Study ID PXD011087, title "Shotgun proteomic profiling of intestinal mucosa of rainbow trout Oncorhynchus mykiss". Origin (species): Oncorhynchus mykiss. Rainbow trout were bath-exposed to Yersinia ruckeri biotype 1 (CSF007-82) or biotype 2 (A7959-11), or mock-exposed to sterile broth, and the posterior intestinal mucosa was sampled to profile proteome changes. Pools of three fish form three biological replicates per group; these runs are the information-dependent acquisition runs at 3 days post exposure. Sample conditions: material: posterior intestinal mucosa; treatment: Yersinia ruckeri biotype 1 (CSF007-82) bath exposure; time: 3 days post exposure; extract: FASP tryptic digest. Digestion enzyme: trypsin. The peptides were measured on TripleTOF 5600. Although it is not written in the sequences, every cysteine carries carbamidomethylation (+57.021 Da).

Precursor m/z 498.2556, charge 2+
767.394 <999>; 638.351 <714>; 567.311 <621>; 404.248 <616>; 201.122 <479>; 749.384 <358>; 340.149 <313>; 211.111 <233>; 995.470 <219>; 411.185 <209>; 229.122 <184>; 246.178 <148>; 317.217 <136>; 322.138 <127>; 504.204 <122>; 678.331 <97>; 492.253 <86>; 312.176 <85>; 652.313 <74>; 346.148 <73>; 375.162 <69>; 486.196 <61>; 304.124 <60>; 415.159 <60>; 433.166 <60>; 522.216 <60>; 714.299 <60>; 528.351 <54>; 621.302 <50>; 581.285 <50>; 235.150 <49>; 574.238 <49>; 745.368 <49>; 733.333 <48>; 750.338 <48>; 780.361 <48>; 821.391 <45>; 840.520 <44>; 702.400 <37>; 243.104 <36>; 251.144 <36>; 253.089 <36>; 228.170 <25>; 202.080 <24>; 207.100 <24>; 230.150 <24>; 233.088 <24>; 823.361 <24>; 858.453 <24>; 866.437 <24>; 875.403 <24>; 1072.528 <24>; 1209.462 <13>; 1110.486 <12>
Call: EVEAYSAVK (99%)
Modifications: none | Calculated monoisotopic mass: 994.4971 Da | Matched intensity: 72% | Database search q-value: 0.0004 | Order taken from the database: E1-V2, V8-K9
Identified fragments:
767.394 <999> <y7>; 638.351 <714> <y6>; 567.311 <621> <y5>; 404.248 <616> <y4>; 201.122 <479> <a2>; 749.384 <358> <y7-H2O>; 340.149 <313> <b3-H2O>; 211.111 <233> <b2-H2O>; 995.470 <219> <none>; 411.185 <209> <b4-H2O>; 229.122 <184> <b2>; 246.178 <148> <y2>; 317.217 <136> <y3>; 322.138 <127> <int. AYS>; 504.204 <122> <none>; 678.331 <97> <none>; 492.253 <86> <none>; 312.176 <85> <none>; 652.313 <74> <none>; 346.148 <73> <none>; 375.162 <69> <none>; 486.196 <61> <none>; 304.124 <60> <none>; 415.159 <60> <none>; 433.166 <60> <none>; 522.216 <60> <none>; 714.299 <60> <none>; 528.351 <54> <none>; 621.302 <50> <none>; 581.285 <50> <none>; 235.150 <49> <none>; 574.238 <49> <none>; 745.368 <49> <none>; 733.333 <48> <none>; 750.338 <48> <b7>; 780.361 <48> <none>; 821.391 <45> <none>; 840.520 <44> <none>; 702.400 <37> <none>; 243.104 <36> <none>; 251.144 <36> <none>; 253.089 <36> <none>; 228.170 <25> <y2-H2O>; 202.080 <24> <none>; 207.100 <24> <none>; 230.150 <24> <none>; 233.088 <24> <none>; 823.361 <24> <none>; 858.453 <24> <none>; 866.437 <24> <none>; 875.403 <24> <none>; 1072.528 <24> <none>; 1209.462 <13> <none>; 1110.486 <12> <none>